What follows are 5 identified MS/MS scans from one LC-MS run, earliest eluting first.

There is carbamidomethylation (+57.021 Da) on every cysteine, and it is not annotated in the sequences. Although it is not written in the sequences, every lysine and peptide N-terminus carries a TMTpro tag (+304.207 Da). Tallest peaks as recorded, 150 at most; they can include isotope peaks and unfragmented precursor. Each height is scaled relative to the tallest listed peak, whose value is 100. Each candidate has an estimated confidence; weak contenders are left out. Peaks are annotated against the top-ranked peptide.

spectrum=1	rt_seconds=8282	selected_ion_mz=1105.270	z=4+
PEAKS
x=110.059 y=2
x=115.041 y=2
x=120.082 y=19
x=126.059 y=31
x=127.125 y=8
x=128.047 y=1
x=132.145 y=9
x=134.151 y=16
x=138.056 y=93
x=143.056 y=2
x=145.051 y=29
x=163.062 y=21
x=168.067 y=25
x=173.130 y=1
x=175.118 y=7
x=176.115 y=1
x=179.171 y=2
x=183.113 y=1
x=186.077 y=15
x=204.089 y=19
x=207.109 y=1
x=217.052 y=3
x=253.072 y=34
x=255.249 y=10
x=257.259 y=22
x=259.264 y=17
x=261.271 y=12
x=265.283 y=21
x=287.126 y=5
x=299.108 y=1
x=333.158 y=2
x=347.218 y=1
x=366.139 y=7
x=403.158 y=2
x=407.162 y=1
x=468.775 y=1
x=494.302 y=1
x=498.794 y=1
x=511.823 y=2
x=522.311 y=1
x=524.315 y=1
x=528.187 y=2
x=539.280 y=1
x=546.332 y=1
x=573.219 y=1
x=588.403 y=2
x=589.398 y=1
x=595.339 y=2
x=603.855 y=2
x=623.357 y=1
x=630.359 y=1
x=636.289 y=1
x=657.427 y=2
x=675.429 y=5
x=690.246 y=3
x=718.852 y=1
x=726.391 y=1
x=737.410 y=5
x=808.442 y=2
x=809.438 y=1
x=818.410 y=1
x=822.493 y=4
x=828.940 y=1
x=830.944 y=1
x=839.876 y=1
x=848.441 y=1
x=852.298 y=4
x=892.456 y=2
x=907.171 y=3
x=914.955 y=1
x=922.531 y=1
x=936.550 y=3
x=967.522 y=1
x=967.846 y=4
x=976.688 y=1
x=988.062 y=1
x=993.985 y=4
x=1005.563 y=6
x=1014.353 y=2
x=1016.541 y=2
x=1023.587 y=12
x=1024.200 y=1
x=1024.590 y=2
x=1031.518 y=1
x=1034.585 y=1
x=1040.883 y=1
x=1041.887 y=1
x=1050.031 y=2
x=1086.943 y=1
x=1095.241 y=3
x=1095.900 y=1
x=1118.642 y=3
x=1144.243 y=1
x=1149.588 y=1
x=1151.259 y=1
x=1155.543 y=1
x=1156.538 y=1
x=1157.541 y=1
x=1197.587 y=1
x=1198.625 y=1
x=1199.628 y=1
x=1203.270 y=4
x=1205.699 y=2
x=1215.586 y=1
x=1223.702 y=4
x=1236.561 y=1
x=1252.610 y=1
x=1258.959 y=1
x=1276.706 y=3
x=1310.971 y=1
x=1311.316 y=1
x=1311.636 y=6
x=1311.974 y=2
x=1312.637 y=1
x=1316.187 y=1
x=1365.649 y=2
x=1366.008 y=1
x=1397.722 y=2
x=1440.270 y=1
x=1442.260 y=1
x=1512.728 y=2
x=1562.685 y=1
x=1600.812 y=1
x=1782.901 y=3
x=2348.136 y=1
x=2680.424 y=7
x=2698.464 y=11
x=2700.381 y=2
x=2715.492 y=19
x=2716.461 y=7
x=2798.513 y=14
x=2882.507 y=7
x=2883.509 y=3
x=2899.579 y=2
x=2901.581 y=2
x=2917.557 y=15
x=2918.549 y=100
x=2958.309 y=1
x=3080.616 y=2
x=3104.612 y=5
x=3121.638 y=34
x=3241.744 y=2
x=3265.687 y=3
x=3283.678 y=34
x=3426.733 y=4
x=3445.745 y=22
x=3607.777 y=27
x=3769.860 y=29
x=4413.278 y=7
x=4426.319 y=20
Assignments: 120.082 (imm. F); 127.125 (reporter ion); 132.145 (reporter ion); 134.151 (reporter ion); 138.056 (ox HexNAc fragment); 168.067 (ox HexNAc-2H2O); 175.118 (y1); 186.077 (ox HexNAc-H2O); 204.089 (ox HexNAc); 366.139 (ox HexHexNAc); 528.187 (ox Hex2HexNAc); 588.403 (b3); 623.357 (y5); 657.427 (b4-H2O); 675.429 (b4); 737.410 (y6); 808.442 (y7); 809.438 (y7 13C); 822.493 (b5); 936.550 (b6); 1005.563 (b7-H2O); 1023.587 (b7); 1024.590 (b7 13C); 1095.241 (Y3³⁺); 1118.642 (b8-H2O); 1203.270 (Y5³⁺); 1205.699 (b9-H2O); 1223.702 (b9); 1276.706 (b10-H2O); 2715.492 (Y0); 2918.549 (Y1); 3121.638 (Y2); 3283.678 (Y3); 3445.745 (Y4); 3607.777 (Y5)
Proposed peptides: {"LGLSFNSISAIDN[Glycan:HexNAc2Hex8]GTLANTPHLR": "90%"}

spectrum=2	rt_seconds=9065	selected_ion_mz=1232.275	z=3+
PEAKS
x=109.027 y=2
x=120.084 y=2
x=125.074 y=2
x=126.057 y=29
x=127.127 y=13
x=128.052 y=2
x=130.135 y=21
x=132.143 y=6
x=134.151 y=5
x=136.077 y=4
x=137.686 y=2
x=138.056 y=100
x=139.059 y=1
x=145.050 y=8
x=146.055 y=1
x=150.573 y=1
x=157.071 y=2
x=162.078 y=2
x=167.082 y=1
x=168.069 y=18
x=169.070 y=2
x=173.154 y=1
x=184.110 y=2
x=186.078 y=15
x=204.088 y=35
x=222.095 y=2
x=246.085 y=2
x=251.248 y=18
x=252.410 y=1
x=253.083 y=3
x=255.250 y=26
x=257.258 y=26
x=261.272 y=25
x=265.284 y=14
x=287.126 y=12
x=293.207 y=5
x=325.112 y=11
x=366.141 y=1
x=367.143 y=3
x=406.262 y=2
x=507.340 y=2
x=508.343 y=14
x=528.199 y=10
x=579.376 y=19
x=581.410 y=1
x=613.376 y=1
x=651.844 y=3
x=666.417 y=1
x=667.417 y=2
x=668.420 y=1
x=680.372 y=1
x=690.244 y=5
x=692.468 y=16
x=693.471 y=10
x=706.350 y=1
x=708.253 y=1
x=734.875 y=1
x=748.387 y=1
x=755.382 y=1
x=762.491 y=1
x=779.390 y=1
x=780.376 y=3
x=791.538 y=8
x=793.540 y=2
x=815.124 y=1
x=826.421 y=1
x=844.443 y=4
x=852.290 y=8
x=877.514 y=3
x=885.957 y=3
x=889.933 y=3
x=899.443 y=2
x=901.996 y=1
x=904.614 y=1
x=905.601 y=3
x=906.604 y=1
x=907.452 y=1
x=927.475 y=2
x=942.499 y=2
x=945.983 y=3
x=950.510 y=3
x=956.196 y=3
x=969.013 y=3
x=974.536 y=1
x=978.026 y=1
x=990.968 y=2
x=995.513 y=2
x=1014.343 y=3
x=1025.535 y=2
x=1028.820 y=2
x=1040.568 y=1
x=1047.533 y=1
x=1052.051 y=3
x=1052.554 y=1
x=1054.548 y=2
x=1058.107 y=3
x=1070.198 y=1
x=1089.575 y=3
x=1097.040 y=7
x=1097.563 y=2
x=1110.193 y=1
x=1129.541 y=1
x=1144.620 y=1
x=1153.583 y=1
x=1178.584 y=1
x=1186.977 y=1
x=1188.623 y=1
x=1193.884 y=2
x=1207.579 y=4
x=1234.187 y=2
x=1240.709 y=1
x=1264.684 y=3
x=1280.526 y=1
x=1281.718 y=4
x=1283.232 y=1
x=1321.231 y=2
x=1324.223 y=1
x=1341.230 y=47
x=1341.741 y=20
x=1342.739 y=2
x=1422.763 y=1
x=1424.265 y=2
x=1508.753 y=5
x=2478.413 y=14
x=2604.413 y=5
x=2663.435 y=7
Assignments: 127.127 (reporter ion); 130.135 (reporter ion); 132.143 (reporter ion); 134.151 (reporter ion); 136.077 (imm. Y); 138.056 (ox HexNAc fragment); 139.059 (ox HexNAc fragment 13C); 186.078 (ox HexNAc-H2O); 204.088 (ox HexNAc); 406.262 (b1); 508.343 (y2); 528.199 (ox Hex2HexNAc); 579.376 (y3); 666.417 (b3); 692.468 (y4); 693.471 (y4 13C); 791.538 (y5); 877.514 (b5); 1040.568 (b6); 1341.230 (Y1²⁺); 1341.741 (Y1²⁺ 13C); 2478.413 (Y0)
Proposed peptides: {"TLFPNYFN[Glycan:HexNAc2Hex5]GSEIVIAGK": "90%"}

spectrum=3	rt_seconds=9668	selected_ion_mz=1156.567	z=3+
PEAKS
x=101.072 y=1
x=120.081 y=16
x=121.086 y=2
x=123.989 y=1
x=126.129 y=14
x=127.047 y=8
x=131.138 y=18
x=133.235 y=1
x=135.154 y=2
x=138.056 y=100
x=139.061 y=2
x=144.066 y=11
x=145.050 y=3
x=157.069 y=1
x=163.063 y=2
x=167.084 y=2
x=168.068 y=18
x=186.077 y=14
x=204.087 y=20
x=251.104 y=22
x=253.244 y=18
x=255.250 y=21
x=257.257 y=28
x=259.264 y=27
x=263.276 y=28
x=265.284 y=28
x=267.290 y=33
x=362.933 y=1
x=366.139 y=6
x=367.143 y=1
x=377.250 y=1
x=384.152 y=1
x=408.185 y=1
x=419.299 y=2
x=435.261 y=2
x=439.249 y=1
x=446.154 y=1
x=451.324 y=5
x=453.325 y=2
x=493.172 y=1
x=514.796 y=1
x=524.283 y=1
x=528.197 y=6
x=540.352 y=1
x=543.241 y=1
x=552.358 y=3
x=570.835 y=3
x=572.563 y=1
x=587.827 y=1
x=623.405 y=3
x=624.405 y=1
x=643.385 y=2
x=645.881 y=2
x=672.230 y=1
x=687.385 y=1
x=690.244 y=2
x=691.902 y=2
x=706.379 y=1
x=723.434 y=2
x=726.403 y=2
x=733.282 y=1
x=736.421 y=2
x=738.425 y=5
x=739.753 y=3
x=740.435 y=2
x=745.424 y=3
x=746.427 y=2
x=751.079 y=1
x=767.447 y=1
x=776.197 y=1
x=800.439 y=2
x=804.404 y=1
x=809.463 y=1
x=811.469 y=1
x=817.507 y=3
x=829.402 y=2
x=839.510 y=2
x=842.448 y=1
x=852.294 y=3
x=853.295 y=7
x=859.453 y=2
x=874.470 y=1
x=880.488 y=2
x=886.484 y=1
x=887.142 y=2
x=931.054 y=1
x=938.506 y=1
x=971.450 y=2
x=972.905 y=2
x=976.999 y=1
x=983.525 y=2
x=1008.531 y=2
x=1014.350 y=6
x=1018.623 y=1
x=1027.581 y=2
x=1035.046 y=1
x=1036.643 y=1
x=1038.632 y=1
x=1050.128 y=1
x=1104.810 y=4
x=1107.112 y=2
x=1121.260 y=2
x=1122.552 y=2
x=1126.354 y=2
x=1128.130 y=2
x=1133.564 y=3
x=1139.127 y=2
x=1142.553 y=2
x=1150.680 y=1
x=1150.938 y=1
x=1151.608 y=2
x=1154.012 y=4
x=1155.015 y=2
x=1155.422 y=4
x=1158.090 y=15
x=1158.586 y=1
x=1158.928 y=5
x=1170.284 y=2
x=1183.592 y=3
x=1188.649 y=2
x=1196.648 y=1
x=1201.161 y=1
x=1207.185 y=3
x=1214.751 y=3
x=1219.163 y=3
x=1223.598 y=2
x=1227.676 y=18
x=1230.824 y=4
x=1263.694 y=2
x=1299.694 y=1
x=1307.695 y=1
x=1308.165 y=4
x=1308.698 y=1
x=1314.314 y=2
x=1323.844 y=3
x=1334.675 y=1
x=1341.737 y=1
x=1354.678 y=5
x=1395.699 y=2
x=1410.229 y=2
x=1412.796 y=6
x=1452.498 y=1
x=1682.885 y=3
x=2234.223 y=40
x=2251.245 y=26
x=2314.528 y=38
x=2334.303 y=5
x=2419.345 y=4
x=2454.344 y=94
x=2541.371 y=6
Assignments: 120.081 (imm. F); 121.086 (imm. F 13C); 126.129 (reporter ion); 131.138 (reporter ion); 135.154 (reporter ion); 138.056 (ox HexNAc fragment); 139.061 (ox HexNAc fragment 13C); 144.066 (ox HexNAc fragment); 168.068 (ox HexNAc-2H2O); 186.077 (ox HexNAc-H2O); 204.087 (ox HexNAc); 366.139 (ox HexHexNAc); 367.143 (ox HexHexNAc 13C); 451.324 (y1); 528.197 (ox Hex2HexNAc); 552.358 (y2); 623.405 (y3); 624.405 (y3 13C); 738.425 (y4); 751.079 (Y0³⁺); 1027.581 (b6); 1227.676 (Y1²⁺); 1341.737 (b9); 1410.229 (Y3²⁺); 1412.796 (b10); 1682.885 (b13-NH3); 2251.245 (Y0); 2454.344 (Y1)
Proposed peptides: {"APFFFLLSN[Glycan:HexNAc2Hex5]ATDATK": "90%"}

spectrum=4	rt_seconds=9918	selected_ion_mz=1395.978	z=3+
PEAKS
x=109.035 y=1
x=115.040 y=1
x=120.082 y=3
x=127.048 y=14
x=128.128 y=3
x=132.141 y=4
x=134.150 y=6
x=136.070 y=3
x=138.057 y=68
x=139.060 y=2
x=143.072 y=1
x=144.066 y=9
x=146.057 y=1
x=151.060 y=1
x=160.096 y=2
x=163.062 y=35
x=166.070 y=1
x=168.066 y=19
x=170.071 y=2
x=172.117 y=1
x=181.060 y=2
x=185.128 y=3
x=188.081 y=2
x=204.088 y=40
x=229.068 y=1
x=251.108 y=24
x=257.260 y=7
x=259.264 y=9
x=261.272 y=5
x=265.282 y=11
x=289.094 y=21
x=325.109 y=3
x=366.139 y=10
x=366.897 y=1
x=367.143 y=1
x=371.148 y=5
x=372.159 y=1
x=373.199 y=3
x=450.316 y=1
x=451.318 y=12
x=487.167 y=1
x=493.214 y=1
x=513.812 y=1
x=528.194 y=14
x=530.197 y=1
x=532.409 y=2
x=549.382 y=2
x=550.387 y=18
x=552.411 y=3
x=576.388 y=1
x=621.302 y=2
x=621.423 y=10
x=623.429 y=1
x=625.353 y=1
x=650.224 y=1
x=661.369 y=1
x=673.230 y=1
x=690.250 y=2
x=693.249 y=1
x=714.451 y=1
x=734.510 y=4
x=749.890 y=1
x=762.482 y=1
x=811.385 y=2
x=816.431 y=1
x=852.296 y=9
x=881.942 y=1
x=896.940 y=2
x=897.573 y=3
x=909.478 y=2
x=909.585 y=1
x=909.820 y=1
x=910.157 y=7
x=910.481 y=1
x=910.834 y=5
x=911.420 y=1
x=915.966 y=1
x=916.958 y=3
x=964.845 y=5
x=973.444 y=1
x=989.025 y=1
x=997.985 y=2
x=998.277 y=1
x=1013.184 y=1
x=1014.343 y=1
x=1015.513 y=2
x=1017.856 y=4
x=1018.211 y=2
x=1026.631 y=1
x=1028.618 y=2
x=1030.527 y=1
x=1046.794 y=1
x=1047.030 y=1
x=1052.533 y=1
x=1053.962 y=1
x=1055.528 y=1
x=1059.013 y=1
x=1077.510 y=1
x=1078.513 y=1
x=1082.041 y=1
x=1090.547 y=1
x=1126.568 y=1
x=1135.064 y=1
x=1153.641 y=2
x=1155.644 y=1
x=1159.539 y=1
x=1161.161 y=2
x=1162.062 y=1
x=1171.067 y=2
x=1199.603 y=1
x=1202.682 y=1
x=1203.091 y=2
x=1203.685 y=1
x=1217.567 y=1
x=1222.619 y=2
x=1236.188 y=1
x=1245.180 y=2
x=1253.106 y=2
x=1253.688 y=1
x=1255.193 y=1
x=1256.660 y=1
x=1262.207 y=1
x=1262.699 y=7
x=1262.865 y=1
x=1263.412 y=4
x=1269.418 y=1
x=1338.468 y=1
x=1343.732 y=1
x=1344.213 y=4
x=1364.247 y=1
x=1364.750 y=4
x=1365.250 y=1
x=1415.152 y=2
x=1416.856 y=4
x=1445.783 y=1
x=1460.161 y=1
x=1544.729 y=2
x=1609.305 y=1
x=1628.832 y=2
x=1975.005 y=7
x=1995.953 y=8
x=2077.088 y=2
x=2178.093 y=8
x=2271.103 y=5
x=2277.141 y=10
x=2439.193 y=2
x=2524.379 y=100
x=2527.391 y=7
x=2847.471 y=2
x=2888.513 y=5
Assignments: 120.082 (imm. F); 128.128 (reporter ion); 132.141 (reporter ion); 134.150 (reporter ion); 138.057 (ox HexNAc fragment); 139.060 (ox HexNAc fragment 13C); 144.066 (ox HexNAc fragment); 168.066 (ox HexNAc-2H2O); 185.128 (int IA); 204.088 (ox HexNAc); 366.139 (ox HexHexNAc); 367.143 (ox HexHexNAc 13C); 451.318 (y1); 513.812 (y6²⁺); 528.194 (ox Hex2HexNAc); 550.387 (y2); 576.388 (a2); 621.423 (y3); 734.510 (y4); 897.573 (y5); 1017.856 (Y4³⁺); 1161.161 (Y0²⁺); 1262.699 (Y1²⁺); 2524.379 (Y1)
Proposed peptides: {"LWN[Glycan:HexNAc2Hex9]STFLEEYIAVK": "90%"}

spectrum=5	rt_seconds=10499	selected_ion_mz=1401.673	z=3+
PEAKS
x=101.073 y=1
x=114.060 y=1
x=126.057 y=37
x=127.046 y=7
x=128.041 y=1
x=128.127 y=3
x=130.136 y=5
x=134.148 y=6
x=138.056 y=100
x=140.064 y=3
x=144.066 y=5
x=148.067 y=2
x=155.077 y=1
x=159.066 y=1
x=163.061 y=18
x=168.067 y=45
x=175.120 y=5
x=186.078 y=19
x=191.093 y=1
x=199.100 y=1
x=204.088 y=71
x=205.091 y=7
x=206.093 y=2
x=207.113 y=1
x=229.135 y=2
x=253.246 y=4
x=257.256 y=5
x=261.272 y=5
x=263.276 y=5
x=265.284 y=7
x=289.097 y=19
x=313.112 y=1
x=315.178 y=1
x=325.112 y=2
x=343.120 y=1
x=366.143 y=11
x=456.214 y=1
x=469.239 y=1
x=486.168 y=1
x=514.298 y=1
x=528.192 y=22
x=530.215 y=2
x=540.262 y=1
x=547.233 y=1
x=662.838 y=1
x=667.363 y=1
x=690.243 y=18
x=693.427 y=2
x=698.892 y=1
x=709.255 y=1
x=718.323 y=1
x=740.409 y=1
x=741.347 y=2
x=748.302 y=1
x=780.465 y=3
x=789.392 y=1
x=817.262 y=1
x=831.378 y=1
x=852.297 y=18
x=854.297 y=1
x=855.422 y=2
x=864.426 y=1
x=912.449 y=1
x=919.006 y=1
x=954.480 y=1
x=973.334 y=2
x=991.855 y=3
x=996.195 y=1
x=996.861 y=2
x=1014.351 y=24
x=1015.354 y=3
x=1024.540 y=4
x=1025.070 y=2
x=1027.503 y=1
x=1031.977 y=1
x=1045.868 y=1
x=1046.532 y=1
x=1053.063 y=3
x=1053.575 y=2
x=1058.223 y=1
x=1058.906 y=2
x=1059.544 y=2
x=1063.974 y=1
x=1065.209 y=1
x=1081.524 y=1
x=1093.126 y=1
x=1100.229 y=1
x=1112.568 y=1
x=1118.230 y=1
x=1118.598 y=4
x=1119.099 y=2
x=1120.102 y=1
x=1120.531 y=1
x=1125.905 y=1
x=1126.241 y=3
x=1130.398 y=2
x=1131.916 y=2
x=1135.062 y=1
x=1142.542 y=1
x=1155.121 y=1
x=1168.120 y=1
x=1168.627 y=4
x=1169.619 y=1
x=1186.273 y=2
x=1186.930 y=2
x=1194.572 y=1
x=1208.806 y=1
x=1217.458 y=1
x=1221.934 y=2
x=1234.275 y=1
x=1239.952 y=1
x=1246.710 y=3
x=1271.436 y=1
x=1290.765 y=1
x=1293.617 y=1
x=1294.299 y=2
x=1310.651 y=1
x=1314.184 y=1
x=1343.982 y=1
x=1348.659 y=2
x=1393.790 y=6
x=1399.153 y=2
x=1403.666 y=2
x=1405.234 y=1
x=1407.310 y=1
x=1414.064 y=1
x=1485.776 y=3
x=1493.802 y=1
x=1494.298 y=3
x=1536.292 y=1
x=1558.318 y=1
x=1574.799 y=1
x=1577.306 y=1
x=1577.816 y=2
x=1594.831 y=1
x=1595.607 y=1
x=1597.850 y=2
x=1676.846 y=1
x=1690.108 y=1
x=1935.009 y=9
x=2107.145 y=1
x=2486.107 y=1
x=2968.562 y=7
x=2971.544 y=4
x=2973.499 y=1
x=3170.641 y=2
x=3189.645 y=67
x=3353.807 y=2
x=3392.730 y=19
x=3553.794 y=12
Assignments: 128.127 (reporter ion); 130.136 (reporter ion); 134.148 (reporter ion); 138.056 (ox HexNAc fragment); 144.066 (ox HexNAc fragment); 168.067 (ox HexNAc-2H2O); 175.120 (y1); 186.078 (ox HexNAc-H2O); 204.088 (ox HexNAc); 205.091 (ox HexNAc 13C); 206.093 (ox HexNAc 13C2); 366.143 (ox HexHexNAc); 528.192 (ox Hex2HexNAc); 693.427 (b3); 780.465 (b4); 996.195 (Y0³⁺); 1246.710 (b8); 1293.617 (Y5³⁺); 1393.790 (b9); 1935.009 (b14); 3189.645 (Y1); 3392.730 (Y2)
Proposed peptides: {"FQISPQLQFSPEEVLGMVLN[Glycan:HexNAc2Hex5]YSR": "90%"}

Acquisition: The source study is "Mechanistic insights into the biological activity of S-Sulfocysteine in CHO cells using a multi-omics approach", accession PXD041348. The analysed material came from Cricetulus griseus. Enzymatic digestion was performed using trypsin. For these measurements the instrument was timsTOF Pro.